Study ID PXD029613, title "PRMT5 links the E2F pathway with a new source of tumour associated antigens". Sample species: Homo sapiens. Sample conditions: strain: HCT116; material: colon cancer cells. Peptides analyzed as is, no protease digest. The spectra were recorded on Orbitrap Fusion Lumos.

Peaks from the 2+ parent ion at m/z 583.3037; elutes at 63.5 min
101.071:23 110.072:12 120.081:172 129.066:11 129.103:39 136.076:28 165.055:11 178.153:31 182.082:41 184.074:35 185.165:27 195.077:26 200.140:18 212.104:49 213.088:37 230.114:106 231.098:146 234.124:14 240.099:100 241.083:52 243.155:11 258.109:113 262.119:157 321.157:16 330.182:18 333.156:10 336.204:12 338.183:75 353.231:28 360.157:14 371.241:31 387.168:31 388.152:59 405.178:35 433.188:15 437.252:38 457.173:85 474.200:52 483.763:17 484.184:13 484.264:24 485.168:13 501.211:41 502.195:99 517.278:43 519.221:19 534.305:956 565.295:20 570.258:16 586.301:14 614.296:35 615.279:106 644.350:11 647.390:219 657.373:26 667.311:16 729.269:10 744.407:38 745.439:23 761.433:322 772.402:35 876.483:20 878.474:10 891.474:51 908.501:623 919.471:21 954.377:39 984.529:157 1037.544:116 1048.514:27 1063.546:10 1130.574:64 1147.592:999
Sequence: QEFNLPVRY, 99%
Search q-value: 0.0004
From protein: Mannose-1-phosphate guanylyltransferase regulatory subunit alpha (GMPPA, Q96IJ6)
Position in protein: 74-82
Peaks accounted for: 182.082 y1 +Y | 338.183 y2 +R | 437.252 y3 +V | 534.305 y4 +P | 647.390 y5 +L | 761.433 y6 +N | 908.501 y7 +F | 1037.544 y8 +E | 258.109 b2 +QE | 405.178 b3 +F | 519.221 b4 +N | 984.529 b8 | 321.157 y2-17 | 517.278 y4-17 | 744.407 y6-17 | 891.474 y7-17 | 240.099 b2-18 | 241.083 b2-17 | 387.168 b3-18 | 388.152 b3-17 | 501.211 b4-18 | 502.195 b4-17 | 614.296 b5-18 | 615.279 b5-17 | 483.763 b8-18^2 | 101.071 a1 | 230.114 a2 | 234.124 internal FN-28 | 262.119 internal FN | 353.231 internal PVR | 120.081 imm(F) | 136.076 imm(Y)